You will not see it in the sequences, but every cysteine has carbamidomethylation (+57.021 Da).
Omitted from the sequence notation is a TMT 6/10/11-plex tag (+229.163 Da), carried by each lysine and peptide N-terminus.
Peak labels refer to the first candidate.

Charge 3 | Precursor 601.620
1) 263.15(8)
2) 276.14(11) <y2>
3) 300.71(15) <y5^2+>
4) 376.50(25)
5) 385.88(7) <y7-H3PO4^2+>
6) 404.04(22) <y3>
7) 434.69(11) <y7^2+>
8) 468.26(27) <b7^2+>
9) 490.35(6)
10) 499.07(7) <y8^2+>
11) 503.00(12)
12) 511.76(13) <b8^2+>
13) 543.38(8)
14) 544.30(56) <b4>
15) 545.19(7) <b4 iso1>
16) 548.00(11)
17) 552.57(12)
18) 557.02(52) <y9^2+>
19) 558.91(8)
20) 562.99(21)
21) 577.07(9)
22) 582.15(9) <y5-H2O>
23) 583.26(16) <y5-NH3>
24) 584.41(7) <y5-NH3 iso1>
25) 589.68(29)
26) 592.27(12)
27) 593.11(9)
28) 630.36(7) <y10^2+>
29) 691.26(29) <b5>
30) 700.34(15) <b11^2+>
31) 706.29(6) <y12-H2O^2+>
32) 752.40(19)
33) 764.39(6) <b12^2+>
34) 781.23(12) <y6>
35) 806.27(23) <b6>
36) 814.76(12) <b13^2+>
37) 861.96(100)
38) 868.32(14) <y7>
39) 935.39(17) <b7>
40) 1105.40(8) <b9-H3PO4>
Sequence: GSGIFDEST(+79.97)PVQTR
Confidence: 0.98
Also possible: n/a
Elemental formula: C71[13C]4H121N19[15N]O29P; Calculated mass: 1801.8450 Da; Cleavages seen: 9 of 13; Organism: Homo sapiens; Measured neutral mass: 1801.838 Da

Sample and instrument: Organism(s): Homo sapiens. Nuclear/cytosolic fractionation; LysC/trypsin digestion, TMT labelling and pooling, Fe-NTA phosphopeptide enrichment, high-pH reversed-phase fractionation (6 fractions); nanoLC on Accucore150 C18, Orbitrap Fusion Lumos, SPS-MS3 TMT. Conditions of this sample: strain: HEK293T; material: cells; extract: phosphopeptide enrichment (Fe-NTA); fraction: 4. The protease used was trypsin. Instrument = Orbitrap Fusion Lumos; fragmentation = CID. Fragments were measured at unit resolution, so match them within 0.5 m/z.